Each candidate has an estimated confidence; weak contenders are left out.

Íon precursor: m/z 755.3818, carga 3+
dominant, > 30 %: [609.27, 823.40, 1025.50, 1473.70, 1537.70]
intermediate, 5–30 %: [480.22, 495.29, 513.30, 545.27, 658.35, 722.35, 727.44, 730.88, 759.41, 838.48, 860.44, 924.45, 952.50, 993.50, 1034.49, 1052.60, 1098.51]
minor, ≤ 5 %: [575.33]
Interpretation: TIAAEKLPDLNC(pam)TTIESAM(ox)R
Confidence: low, 40%
Observed mass: 2263.124 Da
Identified fragments: 480.22 y4; 545.27 y5-64; 609.27 y5; 658.35 y6-64; 722.35 y6; 727.44 b7; 823.40 y7; 860.44 y8-64; 924.45 y8; 993.50 y18-64^2; 1025.50 y18^2; 1034.49 y9-64; 1052.60 b10; 1098.51 y9; 1473.70 y13-64; 1537.70 y13

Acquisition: Species sampled: Arabidopsis thaliana. Sample details: material: rosette leaf, StrepTactin affinity eluate. Cleavage enzyme: trypsin. The data come from Q Exactive.